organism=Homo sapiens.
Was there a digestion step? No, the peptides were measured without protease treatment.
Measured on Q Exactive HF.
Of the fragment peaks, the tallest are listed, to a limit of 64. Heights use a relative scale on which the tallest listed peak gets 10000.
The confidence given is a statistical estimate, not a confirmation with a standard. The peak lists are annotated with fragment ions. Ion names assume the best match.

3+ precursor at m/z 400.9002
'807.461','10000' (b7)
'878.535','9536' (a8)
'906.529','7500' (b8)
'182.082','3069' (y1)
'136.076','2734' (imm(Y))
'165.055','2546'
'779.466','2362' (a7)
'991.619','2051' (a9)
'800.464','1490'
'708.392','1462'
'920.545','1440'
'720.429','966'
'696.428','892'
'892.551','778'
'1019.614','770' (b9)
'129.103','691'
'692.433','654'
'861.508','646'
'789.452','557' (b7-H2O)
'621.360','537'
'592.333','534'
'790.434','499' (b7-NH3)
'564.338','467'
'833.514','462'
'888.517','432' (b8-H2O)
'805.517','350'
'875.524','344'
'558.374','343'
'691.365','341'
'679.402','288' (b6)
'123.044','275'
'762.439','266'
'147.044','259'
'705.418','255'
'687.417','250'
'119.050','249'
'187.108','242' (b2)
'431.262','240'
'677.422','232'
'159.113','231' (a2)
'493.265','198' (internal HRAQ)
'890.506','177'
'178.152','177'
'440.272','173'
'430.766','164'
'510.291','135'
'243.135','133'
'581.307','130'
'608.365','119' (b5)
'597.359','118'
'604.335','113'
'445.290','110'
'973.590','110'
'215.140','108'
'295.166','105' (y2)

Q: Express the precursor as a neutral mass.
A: M = (m/z − 1.00728) × 3 = 1199.679 Da.

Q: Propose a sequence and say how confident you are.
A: VSKHRAQVIY - 99%

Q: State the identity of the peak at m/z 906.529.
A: The peak at m/z 906.529 belongs to b8, i.e. the first 8 residues (VSKHRAQV), charge 1+.

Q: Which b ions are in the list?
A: b2, b5, b6, b7, b8 and b9.